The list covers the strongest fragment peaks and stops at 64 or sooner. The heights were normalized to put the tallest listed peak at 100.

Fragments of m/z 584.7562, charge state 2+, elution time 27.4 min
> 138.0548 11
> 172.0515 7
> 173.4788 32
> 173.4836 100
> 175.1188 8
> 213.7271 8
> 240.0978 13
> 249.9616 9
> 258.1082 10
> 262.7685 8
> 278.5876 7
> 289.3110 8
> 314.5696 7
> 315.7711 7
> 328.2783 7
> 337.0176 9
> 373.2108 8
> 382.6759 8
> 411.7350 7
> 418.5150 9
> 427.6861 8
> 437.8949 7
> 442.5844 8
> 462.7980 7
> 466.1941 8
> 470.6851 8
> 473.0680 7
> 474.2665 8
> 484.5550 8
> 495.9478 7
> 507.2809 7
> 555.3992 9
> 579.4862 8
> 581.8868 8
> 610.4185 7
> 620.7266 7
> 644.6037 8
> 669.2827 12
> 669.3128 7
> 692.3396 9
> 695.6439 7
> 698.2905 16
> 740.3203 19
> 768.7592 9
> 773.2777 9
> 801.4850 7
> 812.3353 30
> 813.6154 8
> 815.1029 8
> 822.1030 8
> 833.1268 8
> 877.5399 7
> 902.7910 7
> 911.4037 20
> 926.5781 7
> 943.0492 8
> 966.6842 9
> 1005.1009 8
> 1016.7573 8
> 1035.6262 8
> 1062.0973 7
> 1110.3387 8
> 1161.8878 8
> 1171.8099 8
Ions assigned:
  175.12 y1
  240.10 b2-H2O
  258.11 b2
  698.29 y5
  812.34 y6
  911.40 y7
Sequence: EQVNEC(+57.02)AYR (confidence 90%)
Matched intensity: 14%; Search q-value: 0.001; Taxon: Chlamydomonas reinhardtii; Residues the ladder does not order: E1-Q2, E5-Y8

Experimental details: The sample analysed here came from Chlamydomonas reinhardtii. Protein cleavage by trypsin. MS instrument: Orbitrap Fusion | fragmentation: HCD.